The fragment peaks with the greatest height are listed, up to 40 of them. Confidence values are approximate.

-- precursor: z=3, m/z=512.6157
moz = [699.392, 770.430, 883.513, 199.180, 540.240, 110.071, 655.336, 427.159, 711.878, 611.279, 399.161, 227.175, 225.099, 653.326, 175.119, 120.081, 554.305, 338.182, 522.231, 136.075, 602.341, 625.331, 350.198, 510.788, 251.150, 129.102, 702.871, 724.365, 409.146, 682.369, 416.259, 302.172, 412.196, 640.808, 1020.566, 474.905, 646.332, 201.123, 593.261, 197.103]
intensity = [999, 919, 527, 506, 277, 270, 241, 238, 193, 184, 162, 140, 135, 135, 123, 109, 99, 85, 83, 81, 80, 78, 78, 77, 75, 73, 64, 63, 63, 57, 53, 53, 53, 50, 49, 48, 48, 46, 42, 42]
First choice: ILSDSHLAPWQLR, probability 0.99
Modified residues: none; Molecular formula: C70H110N20O19; Monoisotopic mass: 1534.8256 Da; Precursor mass error: -0.2 ppm; Share of listed intensity explained: 81%; Species: Mus musculus; Observed mass: 1534.825 Da
Peak annotations: y(1) (175.12) | y(3) (416.26) | y(4) (602.34) | y(5) (699.39) | y(5)++ (350.20) | y(6) (770.43) | y(7) (883.51) | y(8) (1020.57) | y(8)++ (510.79) | y(9)++ (554.31) | y(11)++ (655.34) | y(12)++ (711.88) | b(2) (227.18) | b(6) (653.33) | y(5)-NH3 (682.37) | y(11)-H2O++ (646.33) | y(12)-H2O++ (702.87) | a(2) (199.18) | a(6) (625.33) | internal SH-CO (197.10) | internal LS (201.12) | internal SH (225.10) | internal HL (251.15) | internal SHL (338.18) | internal PWQ (412.20) | internal SDSH (427.16) | imm. H (110.07)

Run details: The sample under study is from Mus musculus. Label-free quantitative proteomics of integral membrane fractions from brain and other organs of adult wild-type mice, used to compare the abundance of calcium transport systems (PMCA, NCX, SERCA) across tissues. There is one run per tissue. Sample details: genotype: wild type; material: spleen; extract: integral membrane fraction (carbonate-extracted); time: adult. Protease for the digest: trypsin.